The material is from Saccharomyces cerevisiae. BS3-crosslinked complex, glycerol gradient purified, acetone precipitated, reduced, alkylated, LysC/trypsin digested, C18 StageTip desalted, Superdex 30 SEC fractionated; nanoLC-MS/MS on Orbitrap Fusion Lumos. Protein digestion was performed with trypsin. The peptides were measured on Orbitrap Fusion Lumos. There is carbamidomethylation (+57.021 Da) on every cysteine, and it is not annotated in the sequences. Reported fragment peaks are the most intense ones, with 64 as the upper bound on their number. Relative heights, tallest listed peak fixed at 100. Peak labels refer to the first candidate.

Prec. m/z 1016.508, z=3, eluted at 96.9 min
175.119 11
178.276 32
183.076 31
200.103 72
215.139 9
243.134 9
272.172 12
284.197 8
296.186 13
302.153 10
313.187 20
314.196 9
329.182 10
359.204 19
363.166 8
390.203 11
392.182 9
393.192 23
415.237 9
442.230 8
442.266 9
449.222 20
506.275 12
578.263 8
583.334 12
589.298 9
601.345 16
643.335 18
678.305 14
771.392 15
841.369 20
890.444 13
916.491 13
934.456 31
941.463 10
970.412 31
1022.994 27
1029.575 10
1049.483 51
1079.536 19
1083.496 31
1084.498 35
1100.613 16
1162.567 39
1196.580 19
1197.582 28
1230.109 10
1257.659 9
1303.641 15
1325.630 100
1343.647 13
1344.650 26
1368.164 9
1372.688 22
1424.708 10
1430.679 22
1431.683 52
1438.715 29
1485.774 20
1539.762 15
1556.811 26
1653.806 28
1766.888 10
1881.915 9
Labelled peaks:
- y10, 1325.630
- b2, 200.103
- y8, 1049.483
- y9, 1162.567
- y7, 934.456
- b2-NH3, 183.076
- y11, 1438.715
- y13, 1653.806
- y16 2+, 1022.994
- y3, 393.192
- b3, 313.187
- internal-FMK[Acetyl], 449.222
- y17 2+, 1079.536
- y5, 643.335
- y20 2+, 1303.641
- y6, 771.392
- y12, 1539.762
- b7, 890.444
- y4, 506.275
- internal-IEF, 390.203
- y1, 175.119
- y14, 1766.888
- y19 2+, 1230.109
- internal-MK[Acetyl], 302.153
- internal-LNT, 329.182
- y15 2+, 941.463
- y22 2+, 1424.708
- internal-MK[Acetyl]I, 415.237
- internal-TI, 215.139
- y21 2+, 1368.164
- internal-IYD, 392.182
- y15, 1881.915
- b5, 589.298
- internal-IE, 243.134
- internal-LNTI, 442.266
- b4, 442.230
- internal-K[Acetyl]I, 284.197
- internal-EFMK[Acetyl], 578.263
Top hit: AQIEFMK[Acetyl]IYDLNTIYIDYQHLSMR
Est. probability: 90%
Chemical formula: C139H211N33O40S2
Explained intensity: 59%
Cleavages seen: 20 of 23
Protein match: DNA replication licensing factor MCM6 (MCM6, P53091)
Measured neutral mass: 3046.502 Da
Residues the ladder does not order: A1-Q2, M6-K7, S22-M23